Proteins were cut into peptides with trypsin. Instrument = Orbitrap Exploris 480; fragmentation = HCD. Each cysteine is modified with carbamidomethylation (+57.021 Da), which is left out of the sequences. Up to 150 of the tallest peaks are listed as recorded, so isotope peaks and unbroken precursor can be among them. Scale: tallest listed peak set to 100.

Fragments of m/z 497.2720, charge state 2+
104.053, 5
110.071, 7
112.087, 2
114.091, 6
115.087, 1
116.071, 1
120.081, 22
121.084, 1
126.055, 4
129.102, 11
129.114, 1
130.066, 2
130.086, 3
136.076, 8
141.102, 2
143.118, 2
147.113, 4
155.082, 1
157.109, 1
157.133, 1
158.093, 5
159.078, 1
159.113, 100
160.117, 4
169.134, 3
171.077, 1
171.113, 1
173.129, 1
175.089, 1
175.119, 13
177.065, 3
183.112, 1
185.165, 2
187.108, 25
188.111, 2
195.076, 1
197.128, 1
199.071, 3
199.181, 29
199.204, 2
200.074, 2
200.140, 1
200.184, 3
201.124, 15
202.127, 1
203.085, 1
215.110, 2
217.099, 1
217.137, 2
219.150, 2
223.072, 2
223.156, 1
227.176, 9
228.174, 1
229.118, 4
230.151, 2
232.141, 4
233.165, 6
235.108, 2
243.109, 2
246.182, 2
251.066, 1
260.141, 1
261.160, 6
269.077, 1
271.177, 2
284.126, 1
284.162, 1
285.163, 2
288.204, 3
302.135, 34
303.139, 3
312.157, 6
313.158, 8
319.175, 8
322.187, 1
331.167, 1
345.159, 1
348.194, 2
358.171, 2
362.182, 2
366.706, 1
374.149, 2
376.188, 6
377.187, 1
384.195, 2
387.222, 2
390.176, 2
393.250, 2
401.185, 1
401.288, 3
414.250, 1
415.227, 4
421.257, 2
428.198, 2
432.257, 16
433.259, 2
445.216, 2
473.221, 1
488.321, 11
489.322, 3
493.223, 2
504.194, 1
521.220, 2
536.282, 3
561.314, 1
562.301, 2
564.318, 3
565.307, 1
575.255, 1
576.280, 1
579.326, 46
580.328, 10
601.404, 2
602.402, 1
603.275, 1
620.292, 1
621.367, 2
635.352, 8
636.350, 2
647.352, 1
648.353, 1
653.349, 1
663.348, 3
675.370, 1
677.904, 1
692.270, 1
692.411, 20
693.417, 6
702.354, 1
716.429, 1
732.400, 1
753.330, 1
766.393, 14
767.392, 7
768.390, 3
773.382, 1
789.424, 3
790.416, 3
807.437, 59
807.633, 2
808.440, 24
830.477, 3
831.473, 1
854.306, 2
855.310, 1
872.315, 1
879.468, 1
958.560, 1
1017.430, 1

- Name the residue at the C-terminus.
  The residue is arginine (R).

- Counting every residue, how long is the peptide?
  Residues: 9.

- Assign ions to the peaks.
    175.119 y1+ +R
  232.141 y2+ +G
  319.175 y3+ +S
  432.257 y4+ +L
  579.326 y5+ +F
  692.411 y6+ +I
  807.437 y7+ +D
  187.108 b2+ +SV
  302.135 b3+ +D
  675.370 b6+ +IFL
  157.109 y1-H2O+
  158.093 y1-NH3+
  414.250 y4-H2O+
  561.314 y5-H2O+
  562.301 y5-NH3+
  789.424 y7-H2O+
  790.416 y7-NH3+
  284.126 b3-H2O+
  159.113 a2+
  173.129 int(LS-CO)
  183.112 int(LS-H2O)
  201.124 int(LS)
  229.118 int(DI)
  233.165 int(IF-CO)
  261.160 int(IF)
  348.194 int(FLS)
  376.188 int(DIF)
  112.087 immonium R-NH3
  120.081 immonium F
  129.114 immonium R
  121.084 immonium F iso1
  160.117 a2+ iso1
  188.111 b2+ iso1
  202.127 int(LS) iso1
  303.139 b3+ iso1
  377.187 int(DIF) iso1
  433.259 y4+ iso1
  580.328 y5+ iso1
  693.417 y6+ iso1
  808.440 y7+ iso1

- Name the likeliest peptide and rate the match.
  - SVDIFLSGR (near certain, 99%)
Apparently also in the isolation window: LIMAGNFVK [z=2] - y1+ 147.113, b2+ 227.176, y2+ 246.182, y3+ 393.250, y5+ 564.318, y6+ 635.352, y7+ 766.393